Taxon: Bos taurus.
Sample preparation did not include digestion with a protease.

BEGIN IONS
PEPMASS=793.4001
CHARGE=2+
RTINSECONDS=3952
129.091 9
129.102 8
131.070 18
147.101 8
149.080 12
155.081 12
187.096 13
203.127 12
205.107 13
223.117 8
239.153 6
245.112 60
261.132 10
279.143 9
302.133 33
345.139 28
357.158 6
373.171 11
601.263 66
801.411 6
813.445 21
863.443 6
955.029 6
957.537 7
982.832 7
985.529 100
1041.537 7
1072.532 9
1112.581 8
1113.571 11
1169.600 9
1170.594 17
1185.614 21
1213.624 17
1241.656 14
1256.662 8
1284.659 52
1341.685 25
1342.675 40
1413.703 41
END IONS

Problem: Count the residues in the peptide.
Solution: Length: 15 residues.

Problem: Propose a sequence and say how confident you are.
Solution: ATPMLMRALPMAGPE
Estimated probability: 99%

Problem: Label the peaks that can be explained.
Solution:
155.081: b2-H2O
245.112: y2
302.133: y3
357.158: int. PMAG
373.171: y4
601.263: y6
801.411: b7
957.537: a9
985.529: b9
1072.532: y10
1185.614: y11
1213.624: b11
1256.662: a12
1284.659: b12
1341.685: b13
1413.703: y13

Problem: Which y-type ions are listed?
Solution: y2, y3, y4, y6, y10, y11 and y13.